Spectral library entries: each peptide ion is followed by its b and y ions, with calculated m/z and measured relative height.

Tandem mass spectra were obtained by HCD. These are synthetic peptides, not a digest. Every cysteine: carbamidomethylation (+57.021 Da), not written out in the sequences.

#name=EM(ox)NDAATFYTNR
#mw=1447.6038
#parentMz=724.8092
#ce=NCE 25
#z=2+
#m/z,I(rel),label
175.119,6,y1
277.085,23,b2
289.162,13,y2
390.210,43,y3
391.128,4,b3
506.155,7,b4
553.273,65,y4
577.192,8,b5
586.770,1,y10^2+
648.229,7,b6
660.288,4,y11^2+
700.341,61,y5
749.277,3,b7
801.389,100,y6
872.426,85,y7
896.345,2,b8
943.463,39,y8
1058.490,15,y9
1160.456,1,b10
1172.533,40,y10

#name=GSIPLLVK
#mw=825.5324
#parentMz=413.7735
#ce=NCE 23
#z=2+
#m/z,I(rel),label
145.061,4,b2
147.113,2,y1
246.181,2,y2
258.145,3,b3
285.205,14,y5^2+
341.747,11,y6^2+
355.198,1,b4
359.265,2,y3
472.349,1,y4
569.402,100,y5
682.486,9,y6

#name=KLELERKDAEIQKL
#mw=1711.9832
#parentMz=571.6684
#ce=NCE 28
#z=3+
#m/z,I(rel),label
132.102,15,y1
242.186,8,b2
260.197,20,y2
449.279,7,b7^2+
606.833,20,b10^2+
663.375,31,b11^2+
671.888,17,y11^2+
701.419,9,y6
727.404,100,b12^2+
736.409,57,y12^2+
792.951,76,y13^2+

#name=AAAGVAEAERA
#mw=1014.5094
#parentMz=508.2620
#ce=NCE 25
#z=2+
#m/z,I(rel),label
143.081,21,b2
214.119,12,b3
246.156,3,y2
271.140,21,b4
323.661,2,y6^2+
370.208,28,b5
373.196,4,y7^2+
375.199,5,y3
401.706,2,y8^2+
437.225,18,y9^2+
441.246,6,b6
446.236,15,y4
463.738,4,b10^2+
472.743,4,y10^2+
570.288,2,b7
575.278,29,y5
641.325,1,b8
646.315,100,y6
745.384,11,y7
770.368,1,b9
802.405,29,y8
873.442,19,y9
944.480,1,y10